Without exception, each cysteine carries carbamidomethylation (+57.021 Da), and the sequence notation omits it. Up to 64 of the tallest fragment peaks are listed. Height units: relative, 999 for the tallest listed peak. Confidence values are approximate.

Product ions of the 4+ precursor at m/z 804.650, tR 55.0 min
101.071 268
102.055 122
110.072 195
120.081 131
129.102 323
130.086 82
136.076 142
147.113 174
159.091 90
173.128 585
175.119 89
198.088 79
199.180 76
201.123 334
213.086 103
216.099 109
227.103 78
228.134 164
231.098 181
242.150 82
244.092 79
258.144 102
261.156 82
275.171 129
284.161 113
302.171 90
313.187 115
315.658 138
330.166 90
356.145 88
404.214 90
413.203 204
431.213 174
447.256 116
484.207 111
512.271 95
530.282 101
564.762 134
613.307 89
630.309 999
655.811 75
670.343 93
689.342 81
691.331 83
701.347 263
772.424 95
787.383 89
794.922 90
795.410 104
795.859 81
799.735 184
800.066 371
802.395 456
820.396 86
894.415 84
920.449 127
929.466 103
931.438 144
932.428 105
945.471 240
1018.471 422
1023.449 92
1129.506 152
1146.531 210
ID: SLTEVTGPPTKLESSQDSLVQSETAPEEQK
Confidence in the match: 90%
Mods: none | Matched intensity: 70% | Bonds covered: 14 of 29 | Organism: Homo sapiens | Residues the ladder does not order: S1-L2, T6-S18, L19-V20, P26-E27
Fragment ions:
101.071 268 immonium Q
102.055 122 immonium E
110.072 195 none
120.081 131 none
129.102 323 y1-H2O
130.086 82 y1-NH3
136.076 142 none
147.113 174 y1
159.091 90 none
173.128 585 a2
175.119 89 none
198.088 79 int. SQ-H2O
199.180 76 none
201.123 334 b2
213.086 103 int. TE-H2O
216.099 109 int. SQ
227.103 78 int. PE
228.134 164 int. VQ
231.098 181 int. TE
242.150 82 none
244.092 79 int. QD
258.144 102 y2-NH3
261.156 82 none
275.171 129 y2
284.161 113 b3-H2O
302.171 90 b3
313.187 115 none
315.658 138 y5^2
330.166 90 int. TEV
356.145 88 int. PEE
404.214 90 y3
413.203 204 b4-H2O
431.213 174 b4
447.256 116 none
484.207 111 int. PEEQ
512.271 95 b5-H2O
530.282 101 b5
564.762 134 y10-H2O^2
613.307 89 none
630.309 999 y5
655.811 75 none
670.343 93 b7-H2O
689.342 81 none
691.331 83 none
701.347 263 y6
772.424 95 none
787.383 89 none
794.922 90 none
795.410 104 none
795.859 81 none
799.735 184 none
800.066 371 none
802.395 456 y7
820.396 86 none
894.415 84 none
920.449 127 b18-H2O^2
929.466 103 b18^2
931.438 144 y8
932.428 105 none
945.471 240 none
1018.471 422 y9
1023.449 92 none
1129.506 152 y10-NH3
1146.531 210 y10

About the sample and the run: Source species: Homo sapiens. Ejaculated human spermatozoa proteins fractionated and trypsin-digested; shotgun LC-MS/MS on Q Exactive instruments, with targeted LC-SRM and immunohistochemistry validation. Sample conditions: material: ejaculated spermatozoa. Digest: trypsin. Peptides were fragmented with HCD.